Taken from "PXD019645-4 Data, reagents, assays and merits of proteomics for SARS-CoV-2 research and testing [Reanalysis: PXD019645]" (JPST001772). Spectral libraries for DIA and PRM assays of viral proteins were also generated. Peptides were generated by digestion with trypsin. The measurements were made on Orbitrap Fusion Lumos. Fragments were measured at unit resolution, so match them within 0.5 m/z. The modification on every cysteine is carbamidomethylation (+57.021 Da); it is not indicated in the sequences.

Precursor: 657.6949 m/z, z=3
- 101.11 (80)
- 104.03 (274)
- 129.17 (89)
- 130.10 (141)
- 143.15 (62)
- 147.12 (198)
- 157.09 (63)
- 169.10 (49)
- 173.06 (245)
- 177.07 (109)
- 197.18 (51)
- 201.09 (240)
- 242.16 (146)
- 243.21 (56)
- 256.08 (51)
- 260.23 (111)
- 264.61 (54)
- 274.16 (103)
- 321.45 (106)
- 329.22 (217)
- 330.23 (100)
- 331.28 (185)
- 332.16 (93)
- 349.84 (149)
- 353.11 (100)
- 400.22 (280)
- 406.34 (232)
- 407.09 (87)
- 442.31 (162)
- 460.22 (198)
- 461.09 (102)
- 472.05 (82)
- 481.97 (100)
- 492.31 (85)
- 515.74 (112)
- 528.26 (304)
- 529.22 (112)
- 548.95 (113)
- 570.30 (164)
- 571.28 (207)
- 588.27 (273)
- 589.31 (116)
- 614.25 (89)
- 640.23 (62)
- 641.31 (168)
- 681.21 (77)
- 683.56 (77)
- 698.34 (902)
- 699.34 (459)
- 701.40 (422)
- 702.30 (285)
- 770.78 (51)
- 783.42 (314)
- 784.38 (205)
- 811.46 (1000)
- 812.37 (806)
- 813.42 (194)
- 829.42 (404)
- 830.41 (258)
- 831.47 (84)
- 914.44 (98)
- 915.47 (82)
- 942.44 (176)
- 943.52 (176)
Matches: {"RQDQLGLMSLQLQEALK": "99%"}
Modified residues: none
Elemental formula: C84H147N25O27S
Monoisotopic mass: 1970.0619 Da
Precursor error: +0.5 ppm
Share of listed intensity explained: 63%
Bond coverage: 14 of 16
Observed mass: 1970.063 Da
Order not shown by the fragments: R1-Q2, S9-L10
Explained peaks:
147.12 → y1 +K
260.23 → y2 +L
331.28 → y3 +A
460.22 → y4 +E
588.27 → y5 +Q
701.40 → y6 +L
829.42 → y7 +Q
143.15 → b2++ +RQ
400.22 → b3 +D
528.26 → b4 +Q
264.61 → b4++
641.31 → b5 +L
321.45 → b5++
698.34 → b6 +G
349.84 → b6++
811.46 → b7 +L
406.34 → b7++
942.44 → b8 +M
130.10 → y1-NH3
242.16 → y2-H2O
570.30 → y5-H2O
571.28 → y5-NH3
783.42 → a7
129.17 → a1 or y1-H2O
472.05 → y8++ or b8++
515.74 → y9++ or b9++
104.03 → imm. M
529.22 → b4 13C
589.31 → y5 13C
699.34 → b6 13C
830.41 → y7 13C